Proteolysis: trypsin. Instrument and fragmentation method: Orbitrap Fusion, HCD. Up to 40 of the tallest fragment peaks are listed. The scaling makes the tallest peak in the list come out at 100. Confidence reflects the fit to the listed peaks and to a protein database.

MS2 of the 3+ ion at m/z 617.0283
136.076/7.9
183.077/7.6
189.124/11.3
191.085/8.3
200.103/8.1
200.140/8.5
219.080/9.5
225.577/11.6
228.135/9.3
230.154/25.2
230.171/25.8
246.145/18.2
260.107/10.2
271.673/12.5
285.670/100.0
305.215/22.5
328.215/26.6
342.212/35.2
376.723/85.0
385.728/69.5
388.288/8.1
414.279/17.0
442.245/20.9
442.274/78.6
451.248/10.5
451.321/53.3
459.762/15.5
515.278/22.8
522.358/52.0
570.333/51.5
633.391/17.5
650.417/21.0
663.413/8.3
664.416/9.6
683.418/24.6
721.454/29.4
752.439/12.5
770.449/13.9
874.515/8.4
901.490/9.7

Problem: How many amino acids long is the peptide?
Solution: Its length is 11 residues.

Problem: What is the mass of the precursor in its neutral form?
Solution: From (m/z − 1.00728) × 3 we get 1848.063 Da.

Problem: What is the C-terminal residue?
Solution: The residue is lysine (K).

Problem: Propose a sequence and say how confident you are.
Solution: (tmtpro)-HQISMQVAQAK(tmtpro)
Confidence in the match: 0.99

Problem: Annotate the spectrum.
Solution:
int SM-CO	191.085
int AQ	200.103
int QV-CO	200.140
int SM	219.080
int QV	228.135
int MQ	260.107
b2(2+)	285.670
intact tag	305.215
b3(2+)	342.212
b4-H2O(2+)	376.723
b4(2+)	385.728
a1	414.279
b5-H2O(2+)	442.245
b1	442.274
b5(2+)	451.248
y1	451.321
b6(2+)	515.278
y2	522.358
b2	570.333
y3-NH3	633.391
y3	650.417
b3	683.418
y4	721.454
b4-H2O	752.439
b4	770.449
b5	901.490

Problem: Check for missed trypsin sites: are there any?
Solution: No site was missed.

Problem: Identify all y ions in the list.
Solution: y1, y2, y3 and y4.